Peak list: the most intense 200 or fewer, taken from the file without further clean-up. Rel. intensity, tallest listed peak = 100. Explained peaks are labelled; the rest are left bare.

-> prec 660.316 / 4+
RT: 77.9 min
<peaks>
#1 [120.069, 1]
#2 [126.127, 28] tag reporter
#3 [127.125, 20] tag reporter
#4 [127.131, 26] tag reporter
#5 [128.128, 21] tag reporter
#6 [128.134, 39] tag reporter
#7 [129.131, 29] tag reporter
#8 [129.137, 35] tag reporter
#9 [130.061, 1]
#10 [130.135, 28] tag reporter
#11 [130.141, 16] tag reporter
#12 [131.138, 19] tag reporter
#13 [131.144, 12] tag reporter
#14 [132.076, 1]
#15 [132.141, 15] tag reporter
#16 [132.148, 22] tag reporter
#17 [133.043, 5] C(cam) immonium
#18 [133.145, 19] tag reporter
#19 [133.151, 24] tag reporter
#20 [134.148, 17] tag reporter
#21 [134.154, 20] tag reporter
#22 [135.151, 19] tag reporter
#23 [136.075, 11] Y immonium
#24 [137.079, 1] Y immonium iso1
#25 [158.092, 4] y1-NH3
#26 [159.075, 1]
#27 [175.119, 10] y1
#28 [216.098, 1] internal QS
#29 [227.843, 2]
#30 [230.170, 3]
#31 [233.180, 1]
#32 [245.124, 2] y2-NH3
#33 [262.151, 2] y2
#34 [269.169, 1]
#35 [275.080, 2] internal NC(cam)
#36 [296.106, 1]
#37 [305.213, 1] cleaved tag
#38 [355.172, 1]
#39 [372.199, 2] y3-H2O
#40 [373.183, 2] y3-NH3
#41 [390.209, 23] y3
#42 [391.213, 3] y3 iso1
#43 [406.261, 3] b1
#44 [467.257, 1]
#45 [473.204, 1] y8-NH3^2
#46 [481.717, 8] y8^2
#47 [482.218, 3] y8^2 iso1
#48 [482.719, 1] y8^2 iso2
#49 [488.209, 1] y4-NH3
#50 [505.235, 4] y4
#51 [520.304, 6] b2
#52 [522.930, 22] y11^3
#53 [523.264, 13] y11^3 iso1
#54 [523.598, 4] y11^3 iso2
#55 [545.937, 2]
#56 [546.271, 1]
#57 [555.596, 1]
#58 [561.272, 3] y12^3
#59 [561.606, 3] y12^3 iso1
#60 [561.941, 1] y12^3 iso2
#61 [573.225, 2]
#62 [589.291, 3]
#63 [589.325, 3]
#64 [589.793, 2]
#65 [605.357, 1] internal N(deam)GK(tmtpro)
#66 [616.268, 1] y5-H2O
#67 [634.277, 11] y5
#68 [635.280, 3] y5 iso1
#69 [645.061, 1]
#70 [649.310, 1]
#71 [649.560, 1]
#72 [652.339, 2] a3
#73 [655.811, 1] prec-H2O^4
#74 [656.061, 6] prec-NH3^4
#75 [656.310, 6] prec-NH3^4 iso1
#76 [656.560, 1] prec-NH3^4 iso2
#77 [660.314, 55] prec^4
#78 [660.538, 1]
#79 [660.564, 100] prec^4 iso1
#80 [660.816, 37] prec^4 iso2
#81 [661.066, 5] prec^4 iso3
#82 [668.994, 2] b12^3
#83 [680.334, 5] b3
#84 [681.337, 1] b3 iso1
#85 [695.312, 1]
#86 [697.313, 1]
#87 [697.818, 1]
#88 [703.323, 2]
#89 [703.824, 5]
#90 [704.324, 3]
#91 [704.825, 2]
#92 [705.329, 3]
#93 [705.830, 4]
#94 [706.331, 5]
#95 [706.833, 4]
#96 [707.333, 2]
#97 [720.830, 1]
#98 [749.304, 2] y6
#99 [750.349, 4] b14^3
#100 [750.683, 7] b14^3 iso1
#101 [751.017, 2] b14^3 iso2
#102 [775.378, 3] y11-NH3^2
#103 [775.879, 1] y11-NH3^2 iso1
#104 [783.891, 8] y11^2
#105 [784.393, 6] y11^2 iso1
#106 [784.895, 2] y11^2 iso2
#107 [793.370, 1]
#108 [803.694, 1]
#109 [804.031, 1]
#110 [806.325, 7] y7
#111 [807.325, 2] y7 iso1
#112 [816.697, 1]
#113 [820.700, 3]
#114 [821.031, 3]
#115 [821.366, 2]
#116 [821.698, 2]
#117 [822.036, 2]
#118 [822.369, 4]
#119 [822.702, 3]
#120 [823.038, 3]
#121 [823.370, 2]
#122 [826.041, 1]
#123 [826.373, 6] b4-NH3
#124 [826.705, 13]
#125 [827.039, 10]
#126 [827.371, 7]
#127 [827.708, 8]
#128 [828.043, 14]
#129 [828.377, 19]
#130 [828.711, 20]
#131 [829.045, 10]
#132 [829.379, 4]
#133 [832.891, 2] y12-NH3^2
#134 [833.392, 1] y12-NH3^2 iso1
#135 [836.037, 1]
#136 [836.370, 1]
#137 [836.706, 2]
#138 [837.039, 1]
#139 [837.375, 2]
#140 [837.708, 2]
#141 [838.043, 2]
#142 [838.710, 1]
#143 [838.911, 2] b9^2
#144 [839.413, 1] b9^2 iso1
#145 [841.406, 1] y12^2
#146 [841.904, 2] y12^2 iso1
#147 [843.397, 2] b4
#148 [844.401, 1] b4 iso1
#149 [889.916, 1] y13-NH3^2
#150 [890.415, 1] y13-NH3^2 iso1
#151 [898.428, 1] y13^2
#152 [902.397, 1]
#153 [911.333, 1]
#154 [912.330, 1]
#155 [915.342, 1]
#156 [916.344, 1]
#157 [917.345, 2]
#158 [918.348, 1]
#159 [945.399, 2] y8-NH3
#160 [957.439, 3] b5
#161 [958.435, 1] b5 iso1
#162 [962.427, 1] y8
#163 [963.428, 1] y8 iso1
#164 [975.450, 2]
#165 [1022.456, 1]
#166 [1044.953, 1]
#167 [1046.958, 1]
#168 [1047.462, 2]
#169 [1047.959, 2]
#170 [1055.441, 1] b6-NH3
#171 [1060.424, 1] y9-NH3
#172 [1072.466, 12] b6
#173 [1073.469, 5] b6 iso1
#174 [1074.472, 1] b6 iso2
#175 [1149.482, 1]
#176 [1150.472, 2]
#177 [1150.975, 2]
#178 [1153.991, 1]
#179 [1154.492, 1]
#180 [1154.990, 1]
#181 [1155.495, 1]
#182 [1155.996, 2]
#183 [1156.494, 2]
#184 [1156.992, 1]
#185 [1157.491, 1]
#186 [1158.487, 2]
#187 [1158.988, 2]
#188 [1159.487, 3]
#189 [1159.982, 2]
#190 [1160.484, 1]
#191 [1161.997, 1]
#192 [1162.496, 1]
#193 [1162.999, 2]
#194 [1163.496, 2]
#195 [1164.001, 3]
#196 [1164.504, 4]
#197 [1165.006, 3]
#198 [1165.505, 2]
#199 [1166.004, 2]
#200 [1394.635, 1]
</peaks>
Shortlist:
  (tmtpro)-TNC(cam)YNN(deam)GK(tmtpro)DRGDEDQSR (prob. 99%)
Modifications: a TMTpro tag on the N-terminus, carbamidomethylation on C3, deamidation on N6 and a TMTpro tag on K8
Theoretical neutral mass: 2637.2335 Da
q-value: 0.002
Protein's organism: Homo sapiens
Order taken from the database: G7-D9

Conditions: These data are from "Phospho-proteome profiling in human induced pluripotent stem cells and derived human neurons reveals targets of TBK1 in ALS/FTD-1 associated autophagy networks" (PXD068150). The sample is from Homo sapiens. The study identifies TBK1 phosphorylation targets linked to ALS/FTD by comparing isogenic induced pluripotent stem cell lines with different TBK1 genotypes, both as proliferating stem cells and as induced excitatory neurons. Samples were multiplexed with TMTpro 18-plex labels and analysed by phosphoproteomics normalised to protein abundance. Conditions of this sample: method: TMTpro 18-plex, Orbitrap HCD MS2. Proteins were proteolysed with trypsin. Which fragmentation method? HCD.